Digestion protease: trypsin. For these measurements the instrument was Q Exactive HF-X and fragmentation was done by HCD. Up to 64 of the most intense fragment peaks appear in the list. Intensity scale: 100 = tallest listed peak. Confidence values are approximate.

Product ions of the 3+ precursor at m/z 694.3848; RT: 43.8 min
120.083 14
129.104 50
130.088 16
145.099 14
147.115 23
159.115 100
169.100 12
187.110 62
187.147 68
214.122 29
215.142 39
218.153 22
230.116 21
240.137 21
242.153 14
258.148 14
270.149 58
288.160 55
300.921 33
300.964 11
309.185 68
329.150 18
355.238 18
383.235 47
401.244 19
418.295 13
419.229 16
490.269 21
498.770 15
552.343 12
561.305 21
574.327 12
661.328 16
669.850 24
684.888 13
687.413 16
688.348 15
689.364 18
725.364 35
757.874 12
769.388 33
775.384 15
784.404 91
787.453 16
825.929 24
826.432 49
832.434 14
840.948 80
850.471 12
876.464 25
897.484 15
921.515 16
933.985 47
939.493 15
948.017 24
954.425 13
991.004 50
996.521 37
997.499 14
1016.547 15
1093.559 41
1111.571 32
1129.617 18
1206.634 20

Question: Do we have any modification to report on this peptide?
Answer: None to report.

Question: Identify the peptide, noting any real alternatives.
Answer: SVTIITQNIDGLHQAAGSQK
Chance of being right: 90%

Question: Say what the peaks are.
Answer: y1-H2O (129.104); y1-NH3 (130.088); y1 (147.115); a2 (159.115); b2-H2O (169.100); b2 (187.110); int. TI-CO (187.147); int. TI (215.142); int. TQ (230.116); y2-NH3 (258.148); b3-H2O (270.149); b3 (288.160); b4-H2O (383.235); b4 (401.244); y4 (419.229); y5 (490.269); y10++ (498.770); y6 (561.305); y13-NH3++ (661.328); y13++ (669.850); y7 (689.364); y14-NH3++ (725.364); y15++ (784.404); y8 (826.432); y16-NH3++ (832.434); y16++ (840.948); y17++ (897.484); y18++ (948.017); y11-H2O (1093.559); y11 (1111.571); y12-H2O (1206.634)
Likely co-fragmented peptide: VNDTLGHHIGDAYLENIAK, charge 3, m/z 694.03; its peaks: b2 (214.122); y2 (218.153); b3 (329.150); y5 (574.327); y6 (687.413); y7 (850.471); y8 (921.515)